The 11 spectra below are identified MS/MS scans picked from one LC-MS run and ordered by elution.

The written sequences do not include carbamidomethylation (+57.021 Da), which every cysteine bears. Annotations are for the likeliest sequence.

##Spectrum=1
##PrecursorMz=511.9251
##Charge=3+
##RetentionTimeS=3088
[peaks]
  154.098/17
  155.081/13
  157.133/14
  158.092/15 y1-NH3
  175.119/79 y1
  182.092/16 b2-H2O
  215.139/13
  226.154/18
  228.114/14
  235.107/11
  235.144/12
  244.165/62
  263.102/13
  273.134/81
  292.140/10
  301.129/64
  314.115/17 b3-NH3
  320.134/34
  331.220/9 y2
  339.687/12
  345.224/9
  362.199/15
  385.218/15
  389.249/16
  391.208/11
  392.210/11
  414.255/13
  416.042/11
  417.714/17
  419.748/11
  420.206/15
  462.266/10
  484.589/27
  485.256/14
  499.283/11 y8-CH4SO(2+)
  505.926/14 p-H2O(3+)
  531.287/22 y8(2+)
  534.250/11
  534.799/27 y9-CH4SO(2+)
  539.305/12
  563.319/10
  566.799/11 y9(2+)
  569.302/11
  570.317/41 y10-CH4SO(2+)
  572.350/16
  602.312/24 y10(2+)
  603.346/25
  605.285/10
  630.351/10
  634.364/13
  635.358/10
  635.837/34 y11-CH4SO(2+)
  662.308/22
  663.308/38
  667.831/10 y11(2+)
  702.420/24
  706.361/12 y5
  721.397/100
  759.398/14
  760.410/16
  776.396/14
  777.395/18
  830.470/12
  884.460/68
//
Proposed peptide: QAMAANQLM(ox)VERR
Assignment confidence: near certain, 99%
Molecular formula: C61H108N22O20S2; Monoisotopic mass: 1532.7552 Da; Precursor mass error: -1.1 ppm; Intensity explained: 25%; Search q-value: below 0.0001

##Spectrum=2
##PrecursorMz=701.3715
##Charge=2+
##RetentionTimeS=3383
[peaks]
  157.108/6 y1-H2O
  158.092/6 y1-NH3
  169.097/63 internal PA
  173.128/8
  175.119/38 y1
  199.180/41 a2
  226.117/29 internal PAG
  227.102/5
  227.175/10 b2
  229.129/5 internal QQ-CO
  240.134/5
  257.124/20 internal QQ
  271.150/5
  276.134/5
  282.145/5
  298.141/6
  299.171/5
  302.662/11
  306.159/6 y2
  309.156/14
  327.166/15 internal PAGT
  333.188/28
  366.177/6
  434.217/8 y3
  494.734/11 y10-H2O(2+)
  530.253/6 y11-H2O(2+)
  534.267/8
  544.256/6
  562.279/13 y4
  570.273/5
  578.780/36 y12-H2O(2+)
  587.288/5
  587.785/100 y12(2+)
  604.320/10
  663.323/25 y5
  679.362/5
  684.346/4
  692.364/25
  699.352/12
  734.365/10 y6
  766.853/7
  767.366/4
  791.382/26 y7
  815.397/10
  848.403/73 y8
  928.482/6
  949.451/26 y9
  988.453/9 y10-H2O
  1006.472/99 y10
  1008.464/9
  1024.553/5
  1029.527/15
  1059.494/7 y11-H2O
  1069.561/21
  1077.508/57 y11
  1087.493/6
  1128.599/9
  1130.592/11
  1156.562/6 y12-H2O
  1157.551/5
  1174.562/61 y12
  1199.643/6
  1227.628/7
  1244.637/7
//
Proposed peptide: LIPAGTGGATQQMR at M+1
Assignment confidence: very likely, 90%
Molecular formula: C58H101N19O19S; Monoisotopic mass: 1399.7242 Da; Intensity explained: 72%

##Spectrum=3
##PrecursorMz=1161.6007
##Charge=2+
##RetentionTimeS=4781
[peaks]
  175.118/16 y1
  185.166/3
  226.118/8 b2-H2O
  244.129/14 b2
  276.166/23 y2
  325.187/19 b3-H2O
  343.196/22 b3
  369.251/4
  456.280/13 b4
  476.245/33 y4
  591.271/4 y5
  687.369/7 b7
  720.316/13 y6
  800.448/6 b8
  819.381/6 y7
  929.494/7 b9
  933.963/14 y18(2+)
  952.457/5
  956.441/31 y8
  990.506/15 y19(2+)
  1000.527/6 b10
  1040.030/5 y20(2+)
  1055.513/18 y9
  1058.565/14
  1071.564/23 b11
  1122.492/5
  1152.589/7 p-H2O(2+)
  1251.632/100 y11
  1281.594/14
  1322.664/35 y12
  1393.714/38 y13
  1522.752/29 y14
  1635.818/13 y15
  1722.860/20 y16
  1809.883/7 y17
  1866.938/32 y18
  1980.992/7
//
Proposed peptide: DKVIGSSLEAAPVVHVEDAETR
Assignment confidence: near certain, 99%
Molecular formula: C99H164N28O36; Monoisotopic mass: 2321.1863 Da; Precursor mass error: +0.2 ppm; Intensity explained: 92%; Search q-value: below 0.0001

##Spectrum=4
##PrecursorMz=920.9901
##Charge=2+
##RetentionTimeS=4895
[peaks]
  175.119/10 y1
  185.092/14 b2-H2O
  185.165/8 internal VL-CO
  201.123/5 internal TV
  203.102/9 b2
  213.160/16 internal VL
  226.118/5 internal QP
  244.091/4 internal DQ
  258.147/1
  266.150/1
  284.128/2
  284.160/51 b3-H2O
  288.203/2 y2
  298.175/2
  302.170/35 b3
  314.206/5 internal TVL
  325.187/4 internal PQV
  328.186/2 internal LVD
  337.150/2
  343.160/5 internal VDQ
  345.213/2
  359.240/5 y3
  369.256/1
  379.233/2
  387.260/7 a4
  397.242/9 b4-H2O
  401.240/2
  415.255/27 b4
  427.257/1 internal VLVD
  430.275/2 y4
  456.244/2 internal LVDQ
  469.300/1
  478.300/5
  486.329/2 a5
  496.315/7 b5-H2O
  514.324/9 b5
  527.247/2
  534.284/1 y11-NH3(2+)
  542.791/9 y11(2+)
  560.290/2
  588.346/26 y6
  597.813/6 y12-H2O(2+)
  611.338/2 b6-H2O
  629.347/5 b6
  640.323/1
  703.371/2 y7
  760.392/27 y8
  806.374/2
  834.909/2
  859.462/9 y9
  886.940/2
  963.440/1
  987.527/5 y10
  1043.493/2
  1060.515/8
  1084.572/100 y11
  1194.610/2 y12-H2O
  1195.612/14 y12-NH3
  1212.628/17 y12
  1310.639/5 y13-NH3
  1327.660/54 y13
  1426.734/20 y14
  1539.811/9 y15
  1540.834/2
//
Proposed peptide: TTVLVDQPQVGDSAAALR
Assignment confidence: near certain, 99%
Molecular formula: C78H133N23O28; Monoisotopic mass: 1839.9690 Da; Precursor mass error: -1.8 ppm; Intensity explained: 93%; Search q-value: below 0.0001

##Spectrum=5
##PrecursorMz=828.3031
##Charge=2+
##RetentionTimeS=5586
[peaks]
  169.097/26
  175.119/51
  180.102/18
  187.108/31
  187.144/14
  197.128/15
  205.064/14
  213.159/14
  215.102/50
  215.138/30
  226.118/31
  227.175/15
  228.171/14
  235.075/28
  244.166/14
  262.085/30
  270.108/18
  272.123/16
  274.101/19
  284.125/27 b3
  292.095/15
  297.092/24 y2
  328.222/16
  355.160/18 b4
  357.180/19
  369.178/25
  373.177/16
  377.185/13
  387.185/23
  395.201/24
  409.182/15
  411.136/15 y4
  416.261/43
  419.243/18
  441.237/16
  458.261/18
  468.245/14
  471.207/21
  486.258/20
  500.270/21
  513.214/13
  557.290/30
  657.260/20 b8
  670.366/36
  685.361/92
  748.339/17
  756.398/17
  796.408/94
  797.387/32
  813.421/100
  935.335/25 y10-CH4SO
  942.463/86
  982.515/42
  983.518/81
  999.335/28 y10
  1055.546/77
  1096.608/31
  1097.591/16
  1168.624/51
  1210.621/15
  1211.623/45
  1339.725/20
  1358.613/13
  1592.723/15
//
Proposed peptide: DAPAGGGMPDMGGMGGM(ox)M
Assignment confidence: very likely, 85%
Other candidates: another sequence or form (long shot, 15%)
Molecular formula: C63H102N18O24S5; Monoisotopic mass: 1654.5918 Da; Precursor mass error: -0.1 ppm; Intensity explained: 8%; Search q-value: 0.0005
Likely interfering peptide: VGDTLLLEGAPGDIQR, charge 2, m/z 827.45; its peaks: 175.119: y1, 272.123: b3, 416.261: y3, 685.361: y6, 756.398: y7, 813.421: y8, 942.463: y9, 1055.546: y10, 1168.624: y11

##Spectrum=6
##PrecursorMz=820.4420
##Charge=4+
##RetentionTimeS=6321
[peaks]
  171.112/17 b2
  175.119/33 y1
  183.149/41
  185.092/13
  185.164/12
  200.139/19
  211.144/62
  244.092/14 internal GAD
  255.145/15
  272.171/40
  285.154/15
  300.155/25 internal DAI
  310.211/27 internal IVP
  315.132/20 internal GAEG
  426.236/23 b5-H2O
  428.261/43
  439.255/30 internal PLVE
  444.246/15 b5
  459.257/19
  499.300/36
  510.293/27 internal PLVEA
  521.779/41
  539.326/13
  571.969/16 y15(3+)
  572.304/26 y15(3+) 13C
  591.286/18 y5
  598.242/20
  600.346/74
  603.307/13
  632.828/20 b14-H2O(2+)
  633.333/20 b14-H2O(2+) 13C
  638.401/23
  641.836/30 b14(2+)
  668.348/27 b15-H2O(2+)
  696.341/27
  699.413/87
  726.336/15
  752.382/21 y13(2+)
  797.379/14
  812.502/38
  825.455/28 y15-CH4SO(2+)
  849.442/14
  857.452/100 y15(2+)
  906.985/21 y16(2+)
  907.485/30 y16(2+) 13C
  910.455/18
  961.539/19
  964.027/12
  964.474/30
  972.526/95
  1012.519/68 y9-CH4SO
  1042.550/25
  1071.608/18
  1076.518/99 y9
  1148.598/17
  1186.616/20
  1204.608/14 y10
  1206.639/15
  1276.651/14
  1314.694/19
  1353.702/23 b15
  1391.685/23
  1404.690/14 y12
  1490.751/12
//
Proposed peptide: LGTTALKPGAEGADAIVPLVEAKPIM(ox)QPFGDR
Assignment confidence: very likely, 90%
Molecular formula: C146H240N38O45S; Monoisotopic mass: 3277.7380 Da; Precursor mass error: +0.3 ppm; Intensity explained: 44%; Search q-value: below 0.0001
Likely interfering peptide: LKGTQSYADIAGADVCIVTAGVPR, charge 3, m/z 821.42; its peaks: 272.171: y2, 428.261: y4, 499.300: y5, 600.346: y6, 699.413: y7, 849.442: b8, 964.474: b9, 972.526: y9, 1148.598: b11, 1186.616: y11, 1276.651: b13, 1391.685: b14, 1490.751: b15

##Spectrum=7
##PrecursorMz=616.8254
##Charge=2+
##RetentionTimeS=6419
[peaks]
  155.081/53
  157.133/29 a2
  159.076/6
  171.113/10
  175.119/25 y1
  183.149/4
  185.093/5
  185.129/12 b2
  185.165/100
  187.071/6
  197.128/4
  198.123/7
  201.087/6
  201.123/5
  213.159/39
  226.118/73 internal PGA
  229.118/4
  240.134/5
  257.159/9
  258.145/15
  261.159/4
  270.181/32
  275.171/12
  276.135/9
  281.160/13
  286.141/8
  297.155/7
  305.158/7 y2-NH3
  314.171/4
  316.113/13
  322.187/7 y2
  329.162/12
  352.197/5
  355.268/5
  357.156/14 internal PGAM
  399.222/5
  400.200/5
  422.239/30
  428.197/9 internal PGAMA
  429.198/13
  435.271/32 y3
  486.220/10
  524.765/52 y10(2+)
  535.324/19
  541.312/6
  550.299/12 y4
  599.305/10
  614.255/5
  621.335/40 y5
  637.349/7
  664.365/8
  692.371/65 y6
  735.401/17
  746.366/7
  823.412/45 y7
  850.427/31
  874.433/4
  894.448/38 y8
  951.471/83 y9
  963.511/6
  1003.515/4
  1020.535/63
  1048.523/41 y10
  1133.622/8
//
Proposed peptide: ALPGAMAADIFR
Assignment confidence: near certain, 99%
Molecular formula: C55H89N15O15S; Monoisotopic mass: 1231.6383 Da; Precursor mass error: -1.7 ppm; Intensity explained: 47%; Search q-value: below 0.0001
Likely interfering peptide: VLGLDAELFQK, charge 2, m/z 616.85; its peaks: 213.159: b2, 270.181: b3, 275.171: y2, 422.239: y3, 535.324: y4, 664.365: y5, 735.401: y6, 850.427: y7, 963.511: y8, 1020.535: y9, 1133.622: y10

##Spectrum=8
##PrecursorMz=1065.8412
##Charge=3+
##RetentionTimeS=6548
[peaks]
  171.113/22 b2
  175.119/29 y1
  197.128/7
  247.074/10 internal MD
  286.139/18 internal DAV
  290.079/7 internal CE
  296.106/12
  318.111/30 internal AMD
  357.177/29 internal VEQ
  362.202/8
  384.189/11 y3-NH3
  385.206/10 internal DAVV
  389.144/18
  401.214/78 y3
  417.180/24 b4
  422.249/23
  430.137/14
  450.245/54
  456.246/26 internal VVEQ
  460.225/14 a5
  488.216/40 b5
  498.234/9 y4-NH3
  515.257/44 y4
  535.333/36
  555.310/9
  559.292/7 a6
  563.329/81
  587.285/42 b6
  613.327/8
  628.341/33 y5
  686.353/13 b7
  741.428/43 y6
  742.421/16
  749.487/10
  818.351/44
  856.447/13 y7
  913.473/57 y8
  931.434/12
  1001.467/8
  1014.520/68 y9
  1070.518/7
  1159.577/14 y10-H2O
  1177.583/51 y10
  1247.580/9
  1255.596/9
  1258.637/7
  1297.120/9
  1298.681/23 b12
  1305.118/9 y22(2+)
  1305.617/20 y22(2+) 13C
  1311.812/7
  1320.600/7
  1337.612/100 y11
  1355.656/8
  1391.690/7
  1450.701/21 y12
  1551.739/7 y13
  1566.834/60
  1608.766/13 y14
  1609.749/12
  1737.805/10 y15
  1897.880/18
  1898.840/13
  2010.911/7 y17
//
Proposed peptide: VAMDAVVEQNKICEGTICYTGDILNPER
Assignment confidence: near certain, 99%
Molecular formula: C134H219N37O47S3; Monoisotopic mass: 3194.5046 Da; Precursor mass error: -0.9 ppm; Intensity explained: 64%; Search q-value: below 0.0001
Likely interfering peptide: AGLAHIPVIVGGIIPDEDSQK, charge 2, m/z 1065.08; its peaks: 362.202: y3, 450.245: b5, 563.329: b6, 818.351: y7, 931.434: y8, 1311.812: b14, 1566.834: y15

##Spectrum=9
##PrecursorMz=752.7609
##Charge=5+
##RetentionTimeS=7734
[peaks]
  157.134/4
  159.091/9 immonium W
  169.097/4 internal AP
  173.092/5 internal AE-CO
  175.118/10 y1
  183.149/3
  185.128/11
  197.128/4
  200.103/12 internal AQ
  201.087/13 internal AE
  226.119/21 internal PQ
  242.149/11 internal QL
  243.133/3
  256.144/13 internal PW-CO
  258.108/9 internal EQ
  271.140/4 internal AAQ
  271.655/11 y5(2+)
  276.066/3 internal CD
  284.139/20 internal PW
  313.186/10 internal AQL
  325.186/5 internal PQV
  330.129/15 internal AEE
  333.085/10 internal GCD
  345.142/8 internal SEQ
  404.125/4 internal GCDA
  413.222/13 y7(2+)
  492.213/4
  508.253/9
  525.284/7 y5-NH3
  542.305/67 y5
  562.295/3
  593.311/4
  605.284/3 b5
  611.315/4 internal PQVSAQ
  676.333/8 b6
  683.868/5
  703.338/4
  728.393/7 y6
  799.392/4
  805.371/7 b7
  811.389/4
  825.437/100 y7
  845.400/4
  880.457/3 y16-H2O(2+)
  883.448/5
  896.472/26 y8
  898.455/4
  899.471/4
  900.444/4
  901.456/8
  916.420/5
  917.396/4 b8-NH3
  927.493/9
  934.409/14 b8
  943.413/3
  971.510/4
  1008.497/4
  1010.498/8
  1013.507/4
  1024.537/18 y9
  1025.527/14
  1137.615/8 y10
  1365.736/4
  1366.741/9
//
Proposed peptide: LSEQFAEEYGCDAPQVSAQEAAQLLQAPWPGNVR
Assignment confidence: very likely, 90%
Molecular formula: C164H247N45O55S; Monoisotopic mass: 3758.7635 Da; Precursor mass error: +1.2 ppm; Intensity explained: 76%; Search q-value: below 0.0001

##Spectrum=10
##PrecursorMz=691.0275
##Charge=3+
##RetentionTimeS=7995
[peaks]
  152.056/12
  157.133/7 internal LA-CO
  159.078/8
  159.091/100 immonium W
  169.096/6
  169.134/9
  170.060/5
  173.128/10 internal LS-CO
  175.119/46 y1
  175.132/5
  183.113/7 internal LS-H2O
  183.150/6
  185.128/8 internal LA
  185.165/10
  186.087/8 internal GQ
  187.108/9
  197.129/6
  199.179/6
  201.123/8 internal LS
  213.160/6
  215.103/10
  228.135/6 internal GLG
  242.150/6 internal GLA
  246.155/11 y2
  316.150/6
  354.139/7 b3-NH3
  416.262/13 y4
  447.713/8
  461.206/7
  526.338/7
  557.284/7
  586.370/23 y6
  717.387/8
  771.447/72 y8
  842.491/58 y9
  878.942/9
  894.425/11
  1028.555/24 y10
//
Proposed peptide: QQNPDFLSLWAGQGLGLAR
Assignment confidence: very likely, 90%
Molecular formula: C93H143N27O27; Monoisotopic mass: 2070.0647 Da; Precursor mass error: -1.9 ppm; Intensity explained: 72%; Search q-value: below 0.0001

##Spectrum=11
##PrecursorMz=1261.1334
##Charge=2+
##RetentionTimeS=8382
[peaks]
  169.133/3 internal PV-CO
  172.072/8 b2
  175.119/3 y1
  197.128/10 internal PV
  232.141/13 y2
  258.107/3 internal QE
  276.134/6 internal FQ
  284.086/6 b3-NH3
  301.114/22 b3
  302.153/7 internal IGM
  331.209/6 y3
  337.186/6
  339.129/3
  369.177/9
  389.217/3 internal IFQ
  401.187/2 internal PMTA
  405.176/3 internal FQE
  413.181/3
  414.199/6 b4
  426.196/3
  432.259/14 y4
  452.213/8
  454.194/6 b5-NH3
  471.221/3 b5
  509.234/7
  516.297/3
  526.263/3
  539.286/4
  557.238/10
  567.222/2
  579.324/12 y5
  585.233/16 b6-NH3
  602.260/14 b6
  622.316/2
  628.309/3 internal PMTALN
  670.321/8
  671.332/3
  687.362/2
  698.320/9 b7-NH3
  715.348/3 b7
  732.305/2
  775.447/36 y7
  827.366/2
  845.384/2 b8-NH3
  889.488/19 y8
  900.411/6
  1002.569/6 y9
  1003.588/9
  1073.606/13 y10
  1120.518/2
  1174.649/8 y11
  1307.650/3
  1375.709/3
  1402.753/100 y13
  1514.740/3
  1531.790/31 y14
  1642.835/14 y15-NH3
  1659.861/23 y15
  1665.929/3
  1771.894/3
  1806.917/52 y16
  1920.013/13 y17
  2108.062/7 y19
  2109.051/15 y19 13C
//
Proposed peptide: GNEIGMIFQEPMTALNPVFTVGR
Assignment confidence: near certain, 98%
Molecular formula: C112H177N29O33S2; Monoisotopic mass: 2520.2505 Da; Precursor mass error: +0.7 ppm; Intensity explained: 82%; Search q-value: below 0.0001

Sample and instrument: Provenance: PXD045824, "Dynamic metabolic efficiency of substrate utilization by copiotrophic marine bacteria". The study covers Alteromonas macleodii and Ruegeria pomeroyi DSS-3. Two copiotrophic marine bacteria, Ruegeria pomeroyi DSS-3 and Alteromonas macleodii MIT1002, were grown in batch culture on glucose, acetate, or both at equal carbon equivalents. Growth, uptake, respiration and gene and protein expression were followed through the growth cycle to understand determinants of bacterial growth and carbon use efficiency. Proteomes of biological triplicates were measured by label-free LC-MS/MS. Conditions of this sample: strain: DSS-3; material: cells; medium: acetate. Protein cleavage by trypsin. Instrument = Orbitrap Fusion.